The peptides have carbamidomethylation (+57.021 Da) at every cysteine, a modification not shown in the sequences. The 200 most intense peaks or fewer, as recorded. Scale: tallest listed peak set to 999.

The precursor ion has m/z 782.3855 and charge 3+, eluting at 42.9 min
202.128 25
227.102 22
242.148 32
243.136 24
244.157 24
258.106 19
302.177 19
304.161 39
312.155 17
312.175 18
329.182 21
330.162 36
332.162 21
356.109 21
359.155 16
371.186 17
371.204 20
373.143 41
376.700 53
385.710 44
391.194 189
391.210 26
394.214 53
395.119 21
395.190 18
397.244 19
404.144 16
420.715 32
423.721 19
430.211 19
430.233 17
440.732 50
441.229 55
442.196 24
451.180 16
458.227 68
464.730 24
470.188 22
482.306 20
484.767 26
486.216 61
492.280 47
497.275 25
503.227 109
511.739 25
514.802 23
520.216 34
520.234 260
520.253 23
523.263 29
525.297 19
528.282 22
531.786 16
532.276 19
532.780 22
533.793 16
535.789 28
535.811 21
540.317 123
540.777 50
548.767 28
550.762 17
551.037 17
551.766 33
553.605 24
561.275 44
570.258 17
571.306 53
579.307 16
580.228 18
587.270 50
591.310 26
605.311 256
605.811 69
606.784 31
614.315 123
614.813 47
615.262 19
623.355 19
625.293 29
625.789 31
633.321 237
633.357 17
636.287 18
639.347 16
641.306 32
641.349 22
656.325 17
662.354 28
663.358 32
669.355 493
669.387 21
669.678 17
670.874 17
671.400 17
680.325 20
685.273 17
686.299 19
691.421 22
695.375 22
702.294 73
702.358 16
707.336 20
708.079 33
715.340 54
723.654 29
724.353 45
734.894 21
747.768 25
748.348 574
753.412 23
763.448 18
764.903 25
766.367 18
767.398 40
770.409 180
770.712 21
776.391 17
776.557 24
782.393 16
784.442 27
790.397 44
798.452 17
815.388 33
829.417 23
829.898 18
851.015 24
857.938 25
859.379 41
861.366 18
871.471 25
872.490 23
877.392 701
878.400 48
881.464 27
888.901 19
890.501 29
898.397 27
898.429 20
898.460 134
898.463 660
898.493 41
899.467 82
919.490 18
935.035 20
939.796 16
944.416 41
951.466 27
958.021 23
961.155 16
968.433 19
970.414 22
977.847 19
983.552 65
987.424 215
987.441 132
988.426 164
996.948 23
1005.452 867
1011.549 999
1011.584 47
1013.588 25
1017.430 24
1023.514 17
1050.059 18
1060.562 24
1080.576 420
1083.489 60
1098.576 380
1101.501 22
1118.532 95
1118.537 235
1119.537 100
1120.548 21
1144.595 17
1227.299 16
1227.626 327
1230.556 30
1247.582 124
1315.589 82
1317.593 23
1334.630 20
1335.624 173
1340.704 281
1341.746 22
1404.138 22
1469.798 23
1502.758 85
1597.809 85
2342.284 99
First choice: (fo)-IRELETQISELQEDLESER 70%
Observed mass: 2344.135 Da
Identified fragments:
1011.55 b8
1005.45 y8
877.39 y7
898.46 b7
748.35 y6
669.36 b5
1080.58 b9-H2O
1098.58 b9
1227.63 b10
1340.70 b11
520.23 y4
605.31 b10-H2O++
633.32 y5
391.19 y3
770.41 b6
987.44 y8-H2O
1247.58 y10
614.32 b10++
540.32 b4
503.23 y8++
1119.54 y9 13C
1118.53 y9
1597.81 b13
899.47 b7 13C
605.81 b10-H2O++ 13C
458.23 internal QISE
983.55 a8
441.23 b7-NH3++
715.34 y12-H2O++
376.70 b6-H2O++
440.73 b7-H2O++
878.40 y7 13C
614.81 b10++ 13C
724.35 y12++
385.71 b6++
790.40 b13-H2O++
859.38 y7-H2O
304.16 y2
242.15 internal QI
1230.56 y10-NH3
662.35 b11-NH3++
951.47 y16-NH3++
497.28 b8-H2O++
243.14 internal EL
1317.59 y11-NH3
528.28 internal RELE
1101.50 y9-NH3
329.18 internal QIS
734.89 b12++
1120.55 y9 13C2
829.90 y14-H2O++
776.39 p-H2O+++
550.76 y9-H2O++
430.23 internal TQIS
782.39 p+++
359.16 internal ETQ

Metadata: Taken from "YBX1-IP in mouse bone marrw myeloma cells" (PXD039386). Organism: Mus musculus. The sample: material: bone marrow myeloma cells; treatment: immunoprecipitation with anti-YBX1 antibody; extract: YBX1 immunoprecipitate, in-gel trypsin digest. Enzyme: trypsin. The instrument was Q Exactive HF, and the fragmentation method was CID.